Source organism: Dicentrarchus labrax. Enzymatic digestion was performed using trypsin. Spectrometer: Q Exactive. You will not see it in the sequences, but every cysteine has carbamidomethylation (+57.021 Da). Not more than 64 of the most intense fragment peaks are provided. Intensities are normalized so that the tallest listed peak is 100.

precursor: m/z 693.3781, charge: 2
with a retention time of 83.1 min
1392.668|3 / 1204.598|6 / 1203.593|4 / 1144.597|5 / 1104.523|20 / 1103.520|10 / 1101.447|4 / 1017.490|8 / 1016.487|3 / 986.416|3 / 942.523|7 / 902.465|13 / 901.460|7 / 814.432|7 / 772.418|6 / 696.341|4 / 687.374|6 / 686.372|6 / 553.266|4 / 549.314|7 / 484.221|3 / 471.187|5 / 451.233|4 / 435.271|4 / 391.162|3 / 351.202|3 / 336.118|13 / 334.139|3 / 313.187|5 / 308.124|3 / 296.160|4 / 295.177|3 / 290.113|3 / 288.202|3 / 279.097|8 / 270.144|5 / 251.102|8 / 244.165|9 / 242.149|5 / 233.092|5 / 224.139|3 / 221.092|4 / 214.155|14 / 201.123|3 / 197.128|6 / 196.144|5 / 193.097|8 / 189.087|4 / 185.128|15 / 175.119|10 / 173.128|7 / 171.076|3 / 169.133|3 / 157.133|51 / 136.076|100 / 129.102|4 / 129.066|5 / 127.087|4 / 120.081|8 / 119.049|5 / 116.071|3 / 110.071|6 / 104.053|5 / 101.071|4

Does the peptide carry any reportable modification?
No.

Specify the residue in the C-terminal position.
Lysine (K)

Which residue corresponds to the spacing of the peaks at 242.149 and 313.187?
gap=71.038; residue=alanine (A); residue mass=71.037

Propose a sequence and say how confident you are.
QIAMGISEALQPK [high]

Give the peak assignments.
a1 at 101.071; immonium M at 104.053; y1-H2O at 129.102; a2 at 214.155; b2-H2O at 224.139; b2 at 242.149; y2 at 244.165; b3-H2O at 295.177; b3-NH3 at 296.160; b3 at 313.187; b5-NH3 at 484.221; y7 at 772.418; y9 at 942.523; y11 at 1144.597